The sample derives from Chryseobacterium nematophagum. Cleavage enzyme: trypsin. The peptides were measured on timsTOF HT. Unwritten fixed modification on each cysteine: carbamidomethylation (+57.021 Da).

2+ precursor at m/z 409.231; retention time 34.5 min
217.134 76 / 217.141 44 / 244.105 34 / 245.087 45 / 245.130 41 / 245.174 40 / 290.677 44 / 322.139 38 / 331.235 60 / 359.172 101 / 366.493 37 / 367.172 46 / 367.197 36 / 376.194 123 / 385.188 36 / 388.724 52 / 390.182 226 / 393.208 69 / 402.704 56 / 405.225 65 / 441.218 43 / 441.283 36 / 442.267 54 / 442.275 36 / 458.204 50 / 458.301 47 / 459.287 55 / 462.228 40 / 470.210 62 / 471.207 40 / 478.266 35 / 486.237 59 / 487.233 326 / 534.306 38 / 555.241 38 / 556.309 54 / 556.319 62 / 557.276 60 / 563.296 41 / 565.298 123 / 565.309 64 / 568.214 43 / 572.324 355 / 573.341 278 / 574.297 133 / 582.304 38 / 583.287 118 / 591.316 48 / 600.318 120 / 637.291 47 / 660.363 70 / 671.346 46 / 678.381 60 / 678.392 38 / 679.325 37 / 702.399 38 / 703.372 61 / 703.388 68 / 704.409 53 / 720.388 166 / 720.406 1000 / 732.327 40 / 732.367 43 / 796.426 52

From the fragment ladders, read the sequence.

Neutral mass 816.447 Da (precursor m/z 409.231, 2+).

y ladder, read from the C-terminal end, beginning with water plus a proton (19.018):
y 331.235: +312.217 = possibly R + R
y 459.287: +128.052 = Q
y 573.341: +114.054 = N
y 720.406: +147.065 = F
Last y ion to whole peptide (MH+): 97.05 = P

b series, N-terminal residue first, counted from a proton (1.007):
b2 245.130: +244.123 = a gap, perhaps F + P, or L/I + M
b3 359.172: +114.042 = N
b4 487.233: +128.061 = Q
b5 600.318: +113.085 = L/I
b6 671.346: +71.028 = A
Delta mass, final b ion to full peptide (MH+ minus water): 128.10 = K

The matching peptide is PFNQLAK; 816.449 Da is its calculated mass. Telling L from I takes more than these masses.

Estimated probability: 99%
Peaks accounted for: y6 at 720.406, a5 at 572.324, b4 at 487.233, y5 at 573.341, b5 at 600.318, b5-NH3 at 583.287, b3 at 359.172, a2 at 217.134, b4-NH3 at 470.210, y6-NH3 at 703.372, y3 at 331.235, y4 at 459.287, y4-NH3 at 442.267, y5-NH3 at 556.309, b6 at 671.346, b2 at 245.130, b5-H2O at 582.304, y4-H2O at 441.283